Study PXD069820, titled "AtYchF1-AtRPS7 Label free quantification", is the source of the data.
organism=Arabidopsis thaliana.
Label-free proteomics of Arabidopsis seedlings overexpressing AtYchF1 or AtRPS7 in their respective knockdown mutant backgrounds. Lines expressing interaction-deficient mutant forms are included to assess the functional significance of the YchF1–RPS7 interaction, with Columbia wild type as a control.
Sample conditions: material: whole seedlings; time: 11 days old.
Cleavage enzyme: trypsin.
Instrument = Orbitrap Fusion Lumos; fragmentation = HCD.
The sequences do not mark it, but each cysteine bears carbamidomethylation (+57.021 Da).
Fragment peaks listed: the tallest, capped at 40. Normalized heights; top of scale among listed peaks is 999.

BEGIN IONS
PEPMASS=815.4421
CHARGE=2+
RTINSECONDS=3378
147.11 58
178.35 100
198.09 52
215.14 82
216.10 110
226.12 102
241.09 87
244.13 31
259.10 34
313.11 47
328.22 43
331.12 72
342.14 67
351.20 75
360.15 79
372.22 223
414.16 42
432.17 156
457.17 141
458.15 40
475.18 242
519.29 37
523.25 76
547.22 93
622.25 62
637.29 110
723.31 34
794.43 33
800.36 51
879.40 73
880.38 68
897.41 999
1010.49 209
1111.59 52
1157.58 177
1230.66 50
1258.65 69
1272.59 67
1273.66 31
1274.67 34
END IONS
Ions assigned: 147.11 [y1 +K], 372.22 [y4 +PGA], 519.29 [y5 +F], 1273.66 [y11], 244.13 [b2 +[Carbamyl]-TV], 1111.59 [b9], 1258.65 [b10 +F], 226.12 [b2-H2O], 1230.66 [a10], 1274.67 [y11 M+1]
Best candidate: [Carbamyl]-TVISDRPLWFPGAK [tentative]
Observed mass: 1628.870 Da